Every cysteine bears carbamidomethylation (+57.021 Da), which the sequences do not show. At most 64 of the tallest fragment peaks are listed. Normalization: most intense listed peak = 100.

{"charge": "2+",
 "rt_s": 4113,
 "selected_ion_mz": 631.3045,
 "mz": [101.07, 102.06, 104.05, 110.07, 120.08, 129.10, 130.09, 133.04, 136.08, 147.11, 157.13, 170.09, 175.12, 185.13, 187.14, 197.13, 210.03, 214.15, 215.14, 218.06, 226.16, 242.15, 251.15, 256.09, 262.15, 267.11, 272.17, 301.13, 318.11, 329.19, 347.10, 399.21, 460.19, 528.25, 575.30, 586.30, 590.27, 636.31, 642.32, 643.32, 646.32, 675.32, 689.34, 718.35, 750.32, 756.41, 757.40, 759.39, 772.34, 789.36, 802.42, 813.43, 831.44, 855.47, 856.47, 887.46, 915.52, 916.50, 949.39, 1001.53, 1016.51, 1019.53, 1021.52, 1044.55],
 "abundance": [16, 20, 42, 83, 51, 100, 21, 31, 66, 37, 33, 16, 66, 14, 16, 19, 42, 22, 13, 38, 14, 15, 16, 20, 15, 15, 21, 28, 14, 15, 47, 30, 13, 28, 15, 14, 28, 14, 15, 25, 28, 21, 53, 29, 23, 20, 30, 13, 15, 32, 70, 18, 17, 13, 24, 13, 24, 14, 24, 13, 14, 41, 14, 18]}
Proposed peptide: GCEIIVCTPGR
Chance of being right: 0.99
PTMs: only the fixed ones
Calculated monoisotopic mass: 1260.5955 Da
Precursor error: -0.8 ppm
Matched intensity: 24%
Cleavages seen: 7 of 10
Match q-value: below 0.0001
Interpreted peaks: 175.12 y1 | 329.19 y3 | 590.27 y5 | 689.34 y6 | 802.42 y7 | 915.52 y8 | 1044.55 y9 | 218.06 b2 | 347.10 b3 | 460.19 b4 | 102.06 imm(E) | 133.04 imm(C(cam))

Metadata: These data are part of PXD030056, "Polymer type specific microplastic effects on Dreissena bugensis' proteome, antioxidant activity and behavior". The sample was prepared from Dreissena rostriformis bugensis. Digestion was done with trypsin. MS instrument: Q Exactive HF-X.